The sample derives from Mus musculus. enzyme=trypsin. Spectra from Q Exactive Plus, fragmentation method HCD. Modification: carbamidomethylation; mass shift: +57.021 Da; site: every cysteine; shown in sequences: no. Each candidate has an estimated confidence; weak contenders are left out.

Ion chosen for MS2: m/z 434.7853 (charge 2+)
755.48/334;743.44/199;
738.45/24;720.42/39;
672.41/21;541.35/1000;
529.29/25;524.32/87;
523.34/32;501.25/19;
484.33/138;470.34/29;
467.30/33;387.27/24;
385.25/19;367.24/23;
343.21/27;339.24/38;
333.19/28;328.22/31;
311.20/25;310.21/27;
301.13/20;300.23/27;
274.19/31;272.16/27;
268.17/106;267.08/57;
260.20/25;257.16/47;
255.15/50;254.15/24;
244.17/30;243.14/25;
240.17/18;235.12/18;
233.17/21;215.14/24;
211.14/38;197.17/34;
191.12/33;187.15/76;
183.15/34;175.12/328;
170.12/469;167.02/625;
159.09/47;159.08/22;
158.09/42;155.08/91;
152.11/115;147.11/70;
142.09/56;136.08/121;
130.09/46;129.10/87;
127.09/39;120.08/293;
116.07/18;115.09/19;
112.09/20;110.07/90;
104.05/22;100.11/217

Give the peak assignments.
175.12 (y1 +R), 274.19 (y2 +V), 387.27 (y3 +L), 484.33 (y4 +P), 541.35 (y5 +G), 755.48 (y6 +K(hib)), 328.22 (b2 +LK(hib)), 385.25 (b3 +G), 158.09 (y1-NH3), 257.16 (y2-NH3), 467.30 (y4-NH3), 524.32 (y5-NH3), 738.45 (y6-NH3), 310.21 (b2-H2O), 311.20 (b2-NH3), 367.24 (b3-H2O), 300.23 (a2), 268.17 (GPL internal), 112.09 (R-NH3 immonium)

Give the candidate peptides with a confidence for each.
1) LK(hib)GPLVR, probability 0.90

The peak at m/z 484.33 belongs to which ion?
The annotation at m/z 484.33 is y4, which stands for the last 4 residues (PLVR), charge 1+.

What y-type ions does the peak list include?
y1, y2, y3, y4, y5 and y6.

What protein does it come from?
Uncharacterized protein KIAA0513 (Kiaa0513, Q8R0A7), residues 248 to 254; it is shared, with other genes numbering 1.